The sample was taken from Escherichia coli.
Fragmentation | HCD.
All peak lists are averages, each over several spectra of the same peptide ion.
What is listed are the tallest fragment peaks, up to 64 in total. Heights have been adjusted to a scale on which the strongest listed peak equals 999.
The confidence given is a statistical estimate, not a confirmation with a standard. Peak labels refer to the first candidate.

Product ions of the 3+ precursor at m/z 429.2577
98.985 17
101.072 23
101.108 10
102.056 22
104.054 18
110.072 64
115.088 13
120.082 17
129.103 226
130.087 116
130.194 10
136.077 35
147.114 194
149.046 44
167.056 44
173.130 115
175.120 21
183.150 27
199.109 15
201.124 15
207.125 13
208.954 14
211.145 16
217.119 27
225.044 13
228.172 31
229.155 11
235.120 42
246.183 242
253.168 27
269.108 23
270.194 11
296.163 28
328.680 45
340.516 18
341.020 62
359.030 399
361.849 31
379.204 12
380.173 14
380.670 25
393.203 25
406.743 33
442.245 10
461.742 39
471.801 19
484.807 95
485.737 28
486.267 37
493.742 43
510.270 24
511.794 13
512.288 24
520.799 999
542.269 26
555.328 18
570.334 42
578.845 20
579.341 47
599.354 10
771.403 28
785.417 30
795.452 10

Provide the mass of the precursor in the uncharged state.
1284.751 Da, calculated as (m/z − 1.00728) × 3.

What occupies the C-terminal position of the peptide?
K = lysine.

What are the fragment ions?
ion	m/z
y1 +K	147.11
y2 +V	246.18
b2 +LR	270.19
b4 +SE	486.27
b5 +I	599.35
b7++ +GR	406.74
b9++ +LD	520.80
b10++ +V	570.33
y1-H2O	129.10
y1-NH3	130.09
y2-H2O	228.17
y2-NH3	229.16
b2-NH3	253.17
b7-NH3	795.45
b9-H2O++	511.79
b9-NH3++	512.29
internal-GRLD	442.25
imm. K	101.11
imm. E	102.06

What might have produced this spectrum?
LRSEIGRLDVK
Posterior probability: 99%

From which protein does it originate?
Modulator of FtsH protease HflC (hflC, P0ABC3), residues 127 to 137.

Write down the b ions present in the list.
b2, b4, b5, b7, b9 and b10.